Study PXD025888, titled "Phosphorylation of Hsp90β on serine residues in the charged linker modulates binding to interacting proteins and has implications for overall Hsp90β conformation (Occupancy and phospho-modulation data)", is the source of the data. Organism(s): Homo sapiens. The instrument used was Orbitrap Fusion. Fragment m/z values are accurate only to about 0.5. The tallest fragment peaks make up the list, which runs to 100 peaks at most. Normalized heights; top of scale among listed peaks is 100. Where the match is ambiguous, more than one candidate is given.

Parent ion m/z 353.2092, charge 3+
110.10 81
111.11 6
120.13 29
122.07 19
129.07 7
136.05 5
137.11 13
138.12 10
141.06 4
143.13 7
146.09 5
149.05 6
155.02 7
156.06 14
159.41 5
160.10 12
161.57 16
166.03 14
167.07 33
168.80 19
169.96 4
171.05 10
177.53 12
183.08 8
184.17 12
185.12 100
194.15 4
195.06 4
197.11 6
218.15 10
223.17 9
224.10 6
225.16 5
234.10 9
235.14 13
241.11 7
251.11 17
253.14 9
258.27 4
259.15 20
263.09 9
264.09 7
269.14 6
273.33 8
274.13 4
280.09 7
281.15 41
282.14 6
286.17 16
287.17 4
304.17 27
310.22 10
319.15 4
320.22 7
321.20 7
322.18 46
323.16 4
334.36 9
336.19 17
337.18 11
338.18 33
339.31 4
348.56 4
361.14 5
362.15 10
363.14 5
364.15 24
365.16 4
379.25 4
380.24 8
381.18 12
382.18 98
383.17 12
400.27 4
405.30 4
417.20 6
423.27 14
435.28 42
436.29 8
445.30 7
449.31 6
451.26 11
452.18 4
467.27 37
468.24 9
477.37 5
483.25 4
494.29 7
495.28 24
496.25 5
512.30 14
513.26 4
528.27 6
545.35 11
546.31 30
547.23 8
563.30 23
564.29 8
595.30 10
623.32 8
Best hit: R[Label:13C(6)15N(4)]NTLQLHR[Label:13C(6)15N(4)]
Posterior probability: 0.99
Modifications: a heavy SILAC label on R1 and a heavy SILAC label on R8
Chemical formula: C31[13C]12H76N10[15N]8O12
Monoisotopic mass: 1056.6055 Da
Error: +0.2 ppm
Explained intensity: 44%
Cleavages seen: 6 of 7
From protein: Large ribosomal subunit protein eL15 (RPL15, P61313)
Precursor neutral mass: 1056.606 Da
Fragment matches:
ion	m/z
H immonium	110.10
y1-H2O	167.07
y1	185.12
a2	253.14
b2-H2O	263.09
b2	281.15
y2-H2O	304.17
y2	322.18
b3-H2O	364.15
b3	382.18
b3 M+1	383.17
y3	435.28
y3 M+1	436.29
b4	495.28
b4 M+1	496.25
y4	563.30
y4 M+1	564.29
b5	623.32